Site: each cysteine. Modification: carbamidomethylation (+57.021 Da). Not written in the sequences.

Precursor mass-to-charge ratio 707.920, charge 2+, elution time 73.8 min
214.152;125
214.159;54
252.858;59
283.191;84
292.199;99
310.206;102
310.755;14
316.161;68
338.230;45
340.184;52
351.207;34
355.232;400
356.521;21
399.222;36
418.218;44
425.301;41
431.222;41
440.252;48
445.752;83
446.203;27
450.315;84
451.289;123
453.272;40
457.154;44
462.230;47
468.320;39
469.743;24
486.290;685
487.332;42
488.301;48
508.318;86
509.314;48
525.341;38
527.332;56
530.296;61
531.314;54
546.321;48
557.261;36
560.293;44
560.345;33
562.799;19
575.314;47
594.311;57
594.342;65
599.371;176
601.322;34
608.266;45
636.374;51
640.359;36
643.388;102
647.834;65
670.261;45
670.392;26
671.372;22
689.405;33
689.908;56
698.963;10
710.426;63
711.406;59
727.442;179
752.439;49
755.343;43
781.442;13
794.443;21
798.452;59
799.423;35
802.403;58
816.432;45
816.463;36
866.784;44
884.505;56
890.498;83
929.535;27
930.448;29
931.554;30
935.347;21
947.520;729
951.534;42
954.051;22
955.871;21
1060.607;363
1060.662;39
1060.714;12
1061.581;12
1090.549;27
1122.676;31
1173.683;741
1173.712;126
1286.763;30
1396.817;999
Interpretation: QIILGYQLPIEK
Probability: 99%
Theoretical neutral mass: 1413.8232 Da | Intensity explained: 52% | Protein match: TonB-linked outer membrane protein, SusC/RagA family (SAMN05444388_109154, A0A1M5S7W4) | Measured neutral mass: 1413.825 Da
Fragment annotation: y4 at 486.290, y5 +L at 599.371, y6 +Q at 727.442, y7 +Y at 890.498, y7^2 at 445.752, y8 +G at 947.520, y9 +L at 1060.607, y10 +I at 1173.683, y11 +I at 1286.763, b3 +QII at 355.232, b4 +L at 468.320, b5 +G at 525.341, b7 +YQ at 816.463, b8 +L at 929.535, b4-H2O at 450.315, b4-NH3 at 451.289, b5-NH3 at 508.318, b6-H2O at 670.392, b6-NH3 at 671.372, b7-H2O at 798.452, b7-NH3 at 799.423, b10-NH3 at 1122.676, a2 at 214.152, internal PIE at 340.184, internal LPIE at 453.272

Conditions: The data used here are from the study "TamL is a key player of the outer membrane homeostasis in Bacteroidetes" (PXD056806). The sample comes from Flavobacterium johnsoniae. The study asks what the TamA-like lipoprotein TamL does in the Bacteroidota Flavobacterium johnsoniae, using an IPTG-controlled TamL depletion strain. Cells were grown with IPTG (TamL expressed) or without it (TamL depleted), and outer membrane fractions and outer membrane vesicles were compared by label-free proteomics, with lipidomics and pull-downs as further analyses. The sample: medium: CYE medium. Enzyme used for proteolysis: trypsin. MS instrument: timsTOF Pro.